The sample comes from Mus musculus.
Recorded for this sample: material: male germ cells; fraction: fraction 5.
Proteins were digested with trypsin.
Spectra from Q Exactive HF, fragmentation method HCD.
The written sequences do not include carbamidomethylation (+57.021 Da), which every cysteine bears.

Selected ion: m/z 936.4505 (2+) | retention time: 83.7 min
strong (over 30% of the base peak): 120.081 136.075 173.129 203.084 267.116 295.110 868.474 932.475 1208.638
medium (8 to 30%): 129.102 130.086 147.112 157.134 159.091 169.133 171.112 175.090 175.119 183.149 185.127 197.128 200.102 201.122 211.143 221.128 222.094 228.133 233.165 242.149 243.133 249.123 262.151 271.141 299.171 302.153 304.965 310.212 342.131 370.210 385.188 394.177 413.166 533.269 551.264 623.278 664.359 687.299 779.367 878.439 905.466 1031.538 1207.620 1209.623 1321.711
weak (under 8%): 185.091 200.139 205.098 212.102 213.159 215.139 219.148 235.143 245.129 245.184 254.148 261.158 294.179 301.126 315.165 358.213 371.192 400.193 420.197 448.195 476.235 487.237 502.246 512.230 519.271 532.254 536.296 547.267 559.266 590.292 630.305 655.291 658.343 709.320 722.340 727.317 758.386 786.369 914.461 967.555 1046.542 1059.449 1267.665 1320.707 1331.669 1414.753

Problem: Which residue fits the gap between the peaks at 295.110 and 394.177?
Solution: The peaks are 99.067 apart, matching valine (V) with residue mass 99.068.

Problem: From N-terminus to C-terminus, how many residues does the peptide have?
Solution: Length: 16 residues.

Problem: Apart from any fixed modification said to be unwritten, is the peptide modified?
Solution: Yes, the peptide is modified: oxidation on M12.

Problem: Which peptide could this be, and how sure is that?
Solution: MYVFGGWVPLVM[Oxidation]DDVK
Confidence in the match: secure
Alternatives: none

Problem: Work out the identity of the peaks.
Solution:
| m/z | ion |
|---|---|
| 120.081 | immonium F |
| 129.102 | y1-H2O |
| 130.086 | y1-NH3 |
| 136.075 | immonium Y |
| 147.112 | y1 |
| 159.091 | immonium W |
| 267.116 | a2 |
| 295.110 | b2 |
| 310.212 | internal VPL |
| 394.177 | b3 |
| 448.195 | internal FGGW |
| 476.235 | y4 |
| 623.278 | y5 |
| 655.291 | b6 |
| 658.343 | y6-CH4SO |
| 687.299 | internal PLVM[Oxidation]DD |
| 722.340 | y6 |
| 868.474 | y8-CH4SO |
| 914.461 | y8-H2O |
| 932.475 | y8 |
| 1031.538 | y9 |
| 1267.665 | y12-CH4SO |
| 1331.669 | y12 |

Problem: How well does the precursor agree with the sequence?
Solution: That is an error of -7.1 ppm, since the calculated m/z is 936.4572.

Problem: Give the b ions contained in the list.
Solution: b2, b3 and b6.

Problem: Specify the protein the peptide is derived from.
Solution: Host cell factor 1 (Hcfc1, Q61191), residues 267 to 282.